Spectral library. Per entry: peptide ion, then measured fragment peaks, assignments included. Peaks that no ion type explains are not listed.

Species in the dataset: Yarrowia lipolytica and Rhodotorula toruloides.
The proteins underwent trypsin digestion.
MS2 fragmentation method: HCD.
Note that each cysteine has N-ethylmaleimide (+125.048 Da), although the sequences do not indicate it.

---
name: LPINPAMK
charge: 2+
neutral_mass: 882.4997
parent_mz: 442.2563
peaks:
  385.715: 999  # y7++
  770.421: 326  # y7
  183.148: 326  # a2
  446.242: 300  # y4
  673.371: 294  # y6
  560.287: 287  # y5
  147.112: 278  # y1
  211.143: 190  # b2
  129.101: 189  # y1-H2O
  283.141: 137  # internal NPA
  130.086: 124  # y1-NH3
  325.185: 116  # internal PIN
  278.152: 75  # y2
Match confidence: high